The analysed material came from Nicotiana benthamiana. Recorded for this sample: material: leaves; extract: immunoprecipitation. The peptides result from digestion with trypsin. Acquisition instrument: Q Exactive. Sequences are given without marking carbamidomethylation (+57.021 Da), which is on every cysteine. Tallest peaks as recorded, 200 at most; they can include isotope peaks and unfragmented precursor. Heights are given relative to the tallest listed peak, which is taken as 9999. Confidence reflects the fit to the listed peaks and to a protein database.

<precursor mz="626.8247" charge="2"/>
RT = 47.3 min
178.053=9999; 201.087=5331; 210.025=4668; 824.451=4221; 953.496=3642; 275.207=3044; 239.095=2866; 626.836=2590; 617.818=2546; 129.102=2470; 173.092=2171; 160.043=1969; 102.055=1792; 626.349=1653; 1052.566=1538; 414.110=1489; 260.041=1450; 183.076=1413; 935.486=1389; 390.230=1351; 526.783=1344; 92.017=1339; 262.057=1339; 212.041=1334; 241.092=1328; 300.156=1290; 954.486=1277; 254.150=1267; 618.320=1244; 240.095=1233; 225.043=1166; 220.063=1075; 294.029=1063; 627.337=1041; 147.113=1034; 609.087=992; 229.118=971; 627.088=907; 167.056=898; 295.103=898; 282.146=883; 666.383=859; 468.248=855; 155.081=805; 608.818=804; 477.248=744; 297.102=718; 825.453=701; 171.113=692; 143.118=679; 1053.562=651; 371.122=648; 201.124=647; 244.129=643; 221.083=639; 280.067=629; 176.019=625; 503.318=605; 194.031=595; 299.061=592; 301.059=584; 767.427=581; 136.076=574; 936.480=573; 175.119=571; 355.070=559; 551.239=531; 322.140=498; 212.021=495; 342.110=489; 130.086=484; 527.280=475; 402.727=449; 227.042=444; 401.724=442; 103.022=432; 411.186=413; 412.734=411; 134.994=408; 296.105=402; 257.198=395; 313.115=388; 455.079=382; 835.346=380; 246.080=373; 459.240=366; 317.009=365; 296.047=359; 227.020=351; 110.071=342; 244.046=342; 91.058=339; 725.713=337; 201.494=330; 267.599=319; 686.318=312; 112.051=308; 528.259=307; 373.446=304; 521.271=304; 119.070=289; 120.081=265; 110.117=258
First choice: EAVEGTYIDKK
Certainty: very strong, 99%
Modified residues: none
Formula: C55H89N13O20
Monoisotopic mass: 1251.6347 Da
Precursor mass error: +0.1 ppm
Intensity explained: 40%
Backbone bonds with an ion: 9 of 10
Measured neutral mass: 1251.635 Da
Residues whose order the peaks leave open: E1-A2
Marked peaks: 102.06 (a1), 129.10 (y1-18), 130.09 (y1-17), 136.08 (immonium Y), 147.11 (y1), 173.09 (a2), 183.08 (b2-18), 201.09 (b2), 257.20 (y2-18), 275.21 (y2), 282.15 (b3-18), 300.16 (b3), 322.14 (int(GTY)), 390.23 (y3), 411.19 (b4-18), 412.73 (y7^2), 468.25 (y8-18^2), 477.25 (y8^2), 503.32 (y4), 526.78 (y9^2), 527.28 (y9^2 iso1), 617.82 (prec-18^2), 618.32 (prec-18^2 iso1), 666.38 (y5), 767.43 (y6), 824.45 (y7), 825.45 (y7 iso1), 935.49 (y8-18), 953.50 (y8), 1052.57 (y9), 1053.56 (y9 iso1)